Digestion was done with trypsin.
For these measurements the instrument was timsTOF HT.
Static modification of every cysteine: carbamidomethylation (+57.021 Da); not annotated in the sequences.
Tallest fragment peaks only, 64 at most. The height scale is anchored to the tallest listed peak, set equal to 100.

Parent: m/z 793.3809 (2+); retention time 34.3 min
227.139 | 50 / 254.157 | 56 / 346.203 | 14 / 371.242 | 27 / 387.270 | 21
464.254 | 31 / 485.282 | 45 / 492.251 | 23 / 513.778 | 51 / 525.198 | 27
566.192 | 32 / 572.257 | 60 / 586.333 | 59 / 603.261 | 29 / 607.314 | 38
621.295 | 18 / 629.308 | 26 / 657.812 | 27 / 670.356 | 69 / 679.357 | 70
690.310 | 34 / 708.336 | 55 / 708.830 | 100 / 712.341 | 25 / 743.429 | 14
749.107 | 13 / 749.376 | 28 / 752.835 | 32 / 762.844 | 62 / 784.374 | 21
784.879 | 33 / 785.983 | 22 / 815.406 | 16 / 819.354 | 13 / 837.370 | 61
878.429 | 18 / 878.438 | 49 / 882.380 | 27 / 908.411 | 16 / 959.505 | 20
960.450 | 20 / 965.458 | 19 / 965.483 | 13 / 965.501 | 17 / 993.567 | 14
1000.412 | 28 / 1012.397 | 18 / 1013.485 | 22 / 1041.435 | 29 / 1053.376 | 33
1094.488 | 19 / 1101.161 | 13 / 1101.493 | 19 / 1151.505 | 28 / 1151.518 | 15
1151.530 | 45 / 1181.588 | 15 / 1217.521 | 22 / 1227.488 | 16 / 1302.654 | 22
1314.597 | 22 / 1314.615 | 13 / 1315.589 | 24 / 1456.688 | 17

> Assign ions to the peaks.
371.242 y(3), 485.282 y(4), 586.333 y(5), 878.438 y(7), 965.458 y(8), 1151.530 y(10), 1314.597 y(11), 657.812 y(11)²⁺, 708.336 y(12)²⁺, 492.251 b(5), 621.295 b(6), 837.370 b(8), 1000.412 b(9), 1101.493 b(10), 690.310 b(7)-H2O, 819.354 b(8)-H2O, 464.254 a(5), 784.374 parent-H2O²⁺, 784.879 parent-NH3²⁺

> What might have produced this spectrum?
{"GLTYGESEYTNPVR": 0.99}